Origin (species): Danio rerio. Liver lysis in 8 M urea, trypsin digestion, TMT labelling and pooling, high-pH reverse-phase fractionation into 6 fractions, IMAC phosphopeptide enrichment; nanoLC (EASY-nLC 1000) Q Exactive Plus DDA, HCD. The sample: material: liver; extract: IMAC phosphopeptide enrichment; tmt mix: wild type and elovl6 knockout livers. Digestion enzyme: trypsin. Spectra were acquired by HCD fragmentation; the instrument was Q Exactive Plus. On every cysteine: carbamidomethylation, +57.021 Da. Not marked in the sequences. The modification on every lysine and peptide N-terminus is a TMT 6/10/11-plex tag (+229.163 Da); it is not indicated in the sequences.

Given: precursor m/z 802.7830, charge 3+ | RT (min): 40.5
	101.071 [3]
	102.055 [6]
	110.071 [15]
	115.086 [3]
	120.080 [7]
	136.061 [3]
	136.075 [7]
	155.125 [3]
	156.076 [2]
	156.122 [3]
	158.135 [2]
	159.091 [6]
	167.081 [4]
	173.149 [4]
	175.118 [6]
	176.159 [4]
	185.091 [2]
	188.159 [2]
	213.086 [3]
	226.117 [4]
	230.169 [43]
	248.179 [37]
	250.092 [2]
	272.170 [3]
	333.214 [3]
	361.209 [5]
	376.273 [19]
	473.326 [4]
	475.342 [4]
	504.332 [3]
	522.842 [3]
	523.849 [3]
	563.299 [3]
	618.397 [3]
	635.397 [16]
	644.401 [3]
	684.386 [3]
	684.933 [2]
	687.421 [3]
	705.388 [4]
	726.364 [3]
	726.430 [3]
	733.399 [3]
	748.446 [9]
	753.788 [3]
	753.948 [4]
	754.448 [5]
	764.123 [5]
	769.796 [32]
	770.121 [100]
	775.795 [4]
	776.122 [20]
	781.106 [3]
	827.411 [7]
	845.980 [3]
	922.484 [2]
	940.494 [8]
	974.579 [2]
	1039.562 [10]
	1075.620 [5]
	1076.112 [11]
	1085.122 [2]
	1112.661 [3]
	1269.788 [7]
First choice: MTTYTIVPQKS(ph)LEK [99%]
Modified residues: phosphorylation on S11 | Formula: C97[13C]12H184N20[15N]3O32PS | Calculated mass: 2405.3250 Da | Precursor error: +0.9 ppm | Matched intensity: 52% | Backbone bonds with an ion: 8 of 13 | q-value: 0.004 | Organism: Danio rerio | Precursor neutral mass: 2405.327 Da | Order not fixed by the main ion series: P8-S11, L12-E13
Identified fragments: 101.071 Q immonium, 102.055 E immonium, 136.075 Y immonium, 226.117 int PQ, 230.169 tag ion, 333.214 a1+, 361.209 b1+, 376.273 y1+, 522.842 y5-H3PO4++, 563.299 b3+, 618.397 y3+, 635.397 y7-H3PO4++, 684.386 y7++, 684.933 y8-H3PO4++, 687.421 y4-H3PO4+, 726.364 b4+, 770.121 prec-H3PO4+++, 827.411 b5+, 845.980 b11-H3PO4++, 922.484 b6-H2O+, 940.494 b6+, 974.579 y13-H3PO4++, 1039.562 b7+, 1269.788 y7-H3PO4+